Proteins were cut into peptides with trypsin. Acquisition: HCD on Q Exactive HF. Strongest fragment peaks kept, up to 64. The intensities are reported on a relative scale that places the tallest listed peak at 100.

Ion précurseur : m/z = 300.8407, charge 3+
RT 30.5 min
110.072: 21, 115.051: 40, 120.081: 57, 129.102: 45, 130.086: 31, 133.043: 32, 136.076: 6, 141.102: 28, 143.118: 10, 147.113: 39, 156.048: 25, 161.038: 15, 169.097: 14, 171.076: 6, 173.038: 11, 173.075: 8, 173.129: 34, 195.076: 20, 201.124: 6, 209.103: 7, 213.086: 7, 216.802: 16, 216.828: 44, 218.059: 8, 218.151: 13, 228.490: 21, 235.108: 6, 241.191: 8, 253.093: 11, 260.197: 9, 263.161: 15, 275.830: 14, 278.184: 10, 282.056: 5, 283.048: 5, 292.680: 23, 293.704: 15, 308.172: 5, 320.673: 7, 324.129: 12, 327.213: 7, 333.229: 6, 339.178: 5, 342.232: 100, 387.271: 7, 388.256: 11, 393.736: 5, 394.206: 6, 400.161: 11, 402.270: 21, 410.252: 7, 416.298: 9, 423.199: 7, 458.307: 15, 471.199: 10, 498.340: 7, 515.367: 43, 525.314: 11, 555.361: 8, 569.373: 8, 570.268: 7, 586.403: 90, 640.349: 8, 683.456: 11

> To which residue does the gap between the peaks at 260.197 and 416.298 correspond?
Spacing 156.101 -> arginine (R), residue mass 156.101.

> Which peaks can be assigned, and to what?
147.113 = y1, 260.197 = y2, 416.298 = y3, 515.367 = y4, 586.403 = y5, 293.704 = y5^2, 683.456 = y6, 342.232 = y6^2, 228.490 = y6^3, 393.736 = y7^2, 115.051 = b2, 218.059 = b3, 129.102 = y1-H2O, 130.086 = y1-NH3, 498.340 = y4-NH3, 569.373 = y5-NH3, 327.213 = internal AVR

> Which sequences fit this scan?
GGCPAVRLK
Confidence in the match: firm, 99%